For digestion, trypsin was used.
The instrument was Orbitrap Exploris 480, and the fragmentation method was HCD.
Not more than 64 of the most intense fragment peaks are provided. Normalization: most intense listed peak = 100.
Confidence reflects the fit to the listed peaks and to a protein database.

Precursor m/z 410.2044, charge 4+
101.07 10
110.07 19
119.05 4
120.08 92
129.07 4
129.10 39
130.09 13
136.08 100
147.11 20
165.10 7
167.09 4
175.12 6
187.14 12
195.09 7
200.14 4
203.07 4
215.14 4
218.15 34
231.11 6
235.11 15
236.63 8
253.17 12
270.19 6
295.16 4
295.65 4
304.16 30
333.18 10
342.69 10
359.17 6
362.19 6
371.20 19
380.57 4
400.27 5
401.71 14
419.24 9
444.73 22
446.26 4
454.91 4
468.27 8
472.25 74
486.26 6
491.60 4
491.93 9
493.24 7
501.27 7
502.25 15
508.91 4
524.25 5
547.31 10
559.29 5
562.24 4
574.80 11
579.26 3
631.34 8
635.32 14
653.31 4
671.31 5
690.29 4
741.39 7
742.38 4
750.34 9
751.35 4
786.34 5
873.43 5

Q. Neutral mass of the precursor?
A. Take the m/z, subtract 1.00728, multiply what remains by 4, and you get 1636.788 Da.

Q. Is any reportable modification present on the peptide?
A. Yes, list deamidation on N12.

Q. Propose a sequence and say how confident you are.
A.
1. LRSDYDFGHTLN[Deamidated]AK, firm, 99%

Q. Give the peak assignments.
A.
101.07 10 unknown
110.07 19 imm. H
119.05 4 unknown
120.08 92 imm. F
129.07 4 unknown
129.10 39 y1-H2O
130.09 13 y1-NH3
136.08 100 imm. Y
147.11 20 y1
165.10 7 unknown
167.09 4 y3++
175.12 6 unknown
187.14 12 internal TL-CO
195.09 7 internal GH
200.14 4 y2-H2O
203.07 4 internal SD
215.14 4 internal TL
218.15 34 y2
231.11 6 unknown
235.11 15 unknown
236.63 8 b4++
253.17 12 b2-NH3
270.19 6 b2
295.16 4 unknown
295.65 4 unknown
304.16 30 unknown
333.18 10 y3
342.69 10 y6++
359.17 6 internal RSD
362.19 6 y7-H2O++
371.20 19 y7++
380.57 4 unknown
400.27 5 unknown
401.71 14 unknown
419.24 9 unknown
444.73 22 y8++
446.26 4 y4
454.91 4 unknown
468.27 8 unknown
472.25 74 b4
486.26 6 unknown
491.60 4 unknown
491.93 9 unknown
493.24 7 y9-H2O++
501.27 7 unknown
502.25 15 y9++
508.91 4 y13+++
524.25 5 unknown
547.31 10 y5
559.29 5 unknown
562.24 4 unknown
574.80 11 unknown
579.26 3 unknown
631.34 8 unknown
635.32 14 b5
653.31 4 b11++
671.31 5 unknown
690.29 4 unknown
741.39 7 y7
742.38 4 unknown
750.34 9 b6
751.35 4 unknown
786.34 5 unknown
873.43 5 unknown

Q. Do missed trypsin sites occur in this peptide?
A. The sequence shows 1: after R2.